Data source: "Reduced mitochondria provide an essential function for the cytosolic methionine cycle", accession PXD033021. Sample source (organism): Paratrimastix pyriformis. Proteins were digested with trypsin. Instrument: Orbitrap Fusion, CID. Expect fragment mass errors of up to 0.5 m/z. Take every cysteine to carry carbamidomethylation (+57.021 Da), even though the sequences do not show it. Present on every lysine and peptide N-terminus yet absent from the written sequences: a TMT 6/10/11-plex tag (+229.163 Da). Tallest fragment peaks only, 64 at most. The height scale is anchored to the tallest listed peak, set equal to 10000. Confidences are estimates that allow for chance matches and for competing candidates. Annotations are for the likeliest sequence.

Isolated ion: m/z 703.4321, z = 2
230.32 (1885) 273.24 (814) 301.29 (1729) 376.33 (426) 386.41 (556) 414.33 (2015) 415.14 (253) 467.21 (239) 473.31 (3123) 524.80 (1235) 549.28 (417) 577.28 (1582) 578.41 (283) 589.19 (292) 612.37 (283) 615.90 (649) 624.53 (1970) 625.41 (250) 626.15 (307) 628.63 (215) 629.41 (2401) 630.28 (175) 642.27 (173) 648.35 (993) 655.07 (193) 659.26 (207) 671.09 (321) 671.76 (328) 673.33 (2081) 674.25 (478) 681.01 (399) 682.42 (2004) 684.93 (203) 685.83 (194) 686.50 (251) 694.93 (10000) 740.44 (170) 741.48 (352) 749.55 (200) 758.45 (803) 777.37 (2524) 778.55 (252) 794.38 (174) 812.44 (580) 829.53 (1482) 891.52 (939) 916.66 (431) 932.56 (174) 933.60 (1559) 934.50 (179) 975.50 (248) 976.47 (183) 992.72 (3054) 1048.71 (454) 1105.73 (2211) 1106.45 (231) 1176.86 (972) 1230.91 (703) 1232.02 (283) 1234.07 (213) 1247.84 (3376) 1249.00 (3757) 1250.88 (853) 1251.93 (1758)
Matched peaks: y1 = 376.33, y2 = 473.31, y3 = 629.41, y4 = 758.45, y5 = 829.53, y6 = 992.72, y7 = 1105.73, b1 = 301.29, b2 = 414.33, b3 = 577.28, b4 = 648.35, b5 = 777.37, b6 = 933.60, y3-NH3 = 612.37, y4-H2O = 740.44, y4-NH3 = 741.48, y5-NH3 = 812.44, y6-NH3 = 975.50, b6-NH3 = 916.66, a1 = 273.24, a2 = 386.41, a3 = 549.28, b2 isotope = 415.14, b3 isotope = 578.41, b5 isotope = 778.55, b6 isotope = 934.50, y6-NH3 isotope = 976.47
ID: ALYAERPK (confidence 99%)
Modifications: only the fixed ones; Precursor mass error: +0.1 ppm; Intensity explained: 43%; Protein: BOS complex subunit TMEM147 (PAPYR_3786, A0ABQ8UTJ4); Location: 213-220; Neutral mass: 1404.850 Da; Order not shown by the fragments: none